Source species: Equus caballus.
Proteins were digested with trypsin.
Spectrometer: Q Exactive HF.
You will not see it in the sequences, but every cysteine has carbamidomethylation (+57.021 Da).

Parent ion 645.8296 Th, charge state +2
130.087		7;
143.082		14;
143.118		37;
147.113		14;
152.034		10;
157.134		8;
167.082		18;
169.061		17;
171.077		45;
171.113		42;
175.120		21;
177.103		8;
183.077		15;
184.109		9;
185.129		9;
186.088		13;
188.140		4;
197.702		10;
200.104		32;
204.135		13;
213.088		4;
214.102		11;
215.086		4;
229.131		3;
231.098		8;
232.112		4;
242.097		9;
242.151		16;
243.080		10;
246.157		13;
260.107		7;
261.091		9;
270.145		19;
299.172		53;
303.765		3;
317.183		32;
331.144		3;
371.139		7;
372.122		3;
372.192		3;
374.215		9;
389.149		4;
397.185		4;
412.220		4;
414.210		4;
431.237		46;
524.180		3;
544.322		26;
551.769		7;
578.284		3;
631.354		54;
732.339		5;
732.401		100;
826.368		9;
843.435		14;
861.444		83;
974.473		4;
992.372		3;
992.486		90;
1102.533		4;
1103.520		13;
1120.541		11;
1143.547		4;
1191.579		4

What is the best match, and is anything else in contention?
VAQMETSLGQAR [0.99]

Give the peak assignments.
ion	m/z
a2	143.118
b2	171.113
y1	175.120
int. GQ	186.088
int. AQ	200.104
int. ET-H2O	213.088
y2-NH3	229.131
int. ET	231.098
int. QM-CO	232.112
int. ME-H2O	243.080
y2	246.157
int. QM	260.107
int. ME	261.091
b3	299.172
int. AQM	331.144
int. QME-H2O	371.139
y3	374.215
int. QME	389.149
y4-NH3	414.210
y4	431.237
y5	544.322
y10-H2O++	551.769
y6	631.354
y7	732.401
y8-H2O	843.435
y8	861.444
y9-H2O	974.473
y9	992.486
y10-H2O	1102.533
y10-NH3	1103.520
y10	1120.541
y11	1191.579

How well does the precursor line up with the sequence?
Theoretical m/z = 645.8272, thus error = +3.8 ppm.